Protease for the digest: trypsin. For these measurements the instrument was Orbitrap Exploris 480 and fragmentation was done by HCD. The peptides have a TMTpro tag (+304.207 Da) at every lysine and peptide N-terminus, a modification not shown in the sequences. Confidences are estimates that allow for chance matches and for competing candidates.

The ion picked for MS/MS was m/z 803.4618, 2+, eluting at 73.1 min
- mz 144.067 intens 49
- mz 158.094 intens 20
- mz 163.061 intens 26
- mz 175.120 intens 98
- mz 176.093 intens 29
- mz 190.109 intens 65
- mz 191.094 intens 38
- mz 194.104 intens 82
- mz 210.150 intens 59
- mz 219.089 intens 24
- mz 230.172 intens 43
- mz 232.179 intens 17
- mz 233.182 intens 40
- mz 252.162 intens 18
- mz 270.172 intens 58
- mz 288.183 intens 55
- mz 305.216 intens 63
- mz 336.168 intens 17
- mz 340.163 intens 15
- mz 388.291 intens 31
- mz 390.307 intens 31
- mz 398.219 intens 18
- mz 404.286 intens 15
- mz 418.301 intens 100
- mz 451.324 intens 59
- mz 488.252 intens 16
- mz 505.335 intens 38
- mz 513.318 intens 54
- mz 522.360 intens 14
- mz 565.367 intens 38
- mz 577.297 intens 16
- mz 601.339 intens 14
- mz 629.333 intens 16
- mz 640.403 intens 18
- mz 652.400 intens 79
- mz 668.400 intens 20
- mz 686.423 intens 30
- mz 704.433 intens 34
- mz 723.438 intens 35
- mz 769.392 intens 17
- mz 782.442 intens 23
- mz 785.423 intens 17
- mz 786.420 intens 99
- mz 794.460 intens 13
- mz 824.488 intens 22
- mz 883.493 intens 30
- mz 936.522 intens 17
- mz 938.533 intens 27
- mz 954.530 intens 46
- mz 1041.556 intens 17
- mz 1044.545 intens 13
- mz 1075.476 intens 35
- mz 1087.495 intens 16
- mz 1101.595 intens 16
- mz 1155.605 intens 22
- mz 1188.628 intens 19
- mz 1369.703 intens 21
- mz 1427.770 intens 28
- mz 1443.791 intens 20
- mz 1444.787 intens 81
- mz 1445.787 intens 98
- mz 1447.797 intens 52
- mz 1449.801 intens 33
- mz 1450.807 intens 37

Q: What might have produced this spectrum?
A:
1) LSYNTASNK (confident, 99%)

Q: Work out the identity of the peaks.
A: 451.324 -> y1+ +K | 565.367 -> y2+ +N | 652.400 -> y3+ +S | 723.438 -> y4+ +A | 824.488 -> y5+ +T | 938.533 -> y6+ +N | 1101.595 -> y7+ +Y | 1188.628 -> y8+ +S | 418.301 -> b1+ +L | 505.335 -> b2+ +S | 668.400 -> b3+ +Y | 782.442 -> b4+ +N | 883.493 -> b5+ +T | 954.530 -> b6+ +A | 1041.556 -> b7+ +S | 1155.605 -> b8+ +N | 936.522 -> b6-H2O+ | 390.307 -> a1+ | 640.403 -> a3+ | 794.460 -> prec-H2O++ | 305.216 -> cleaved tag